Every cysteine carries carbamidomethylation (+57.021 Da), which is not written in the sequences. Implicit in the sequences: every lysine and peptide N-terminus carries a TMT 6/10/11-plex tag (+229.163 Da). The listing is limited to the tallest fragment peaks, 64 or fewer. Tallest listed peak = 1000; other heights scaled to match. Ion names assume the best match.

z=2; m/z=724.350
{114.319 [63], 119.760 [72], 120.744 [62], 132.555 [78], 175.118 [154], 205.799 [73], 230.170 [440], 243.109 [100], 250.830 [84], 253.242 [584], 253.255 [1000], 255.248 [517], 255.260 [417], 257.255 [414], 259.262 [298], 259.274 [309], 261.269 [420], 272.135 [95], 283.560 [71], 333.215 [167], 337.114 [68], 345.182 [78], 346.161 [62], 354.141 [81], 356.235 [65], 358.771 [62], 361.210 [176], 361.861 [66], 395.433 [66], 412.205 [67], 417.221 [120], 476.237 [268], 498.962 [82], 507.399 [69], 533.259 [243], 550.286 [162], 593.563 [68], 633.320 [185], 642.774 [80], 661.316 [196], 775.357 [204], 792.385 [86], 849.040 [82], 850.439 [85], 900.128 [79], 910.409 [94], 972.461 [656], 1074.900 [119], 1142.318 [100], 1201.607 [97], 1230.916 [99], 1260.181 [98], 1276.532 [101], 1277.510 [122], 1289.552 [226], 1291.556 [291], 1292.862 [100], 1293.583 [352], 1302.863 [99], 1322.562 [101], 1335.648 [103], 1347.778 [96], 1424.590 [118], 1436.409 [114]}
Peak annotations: {"175.118": "y(1) +R", "417.221": "y(3) +QN", "972.461": "y(8)", "361.210": "b(1) +M", "476.237": "b(2) +N[+0.9840]", "533.259": "b(3) +G", "661.316": "b(4) +Q", "775.357": "b(5) +N", "272.135": "y(2)-NH3", "333.215": "a(1)", "633.320": "a(4)", "230.170": "tag ion"}
Sequences that fit:
* MN[+0.9840]GQNQQQNR	secure
Mods: deamidation on N2 | Formula: C53[13C]4H95N20[15N]O21S | Calculated monoisotopic mass: 1446.6837 Da | Explained intensity: 26% | Backbone bonds with an ion: 7 of 9 | Protein's organism: Mytilus galloprovincialis | Precursor neutral mass: 1446.685 Da

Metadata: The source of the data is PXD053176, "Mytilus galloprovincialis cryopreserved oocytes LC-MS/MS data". The sample was sourced from Mytilus galloprovincialis. enzyme=trypsin. The peptides were measured on LTQ Orbitrap Elite.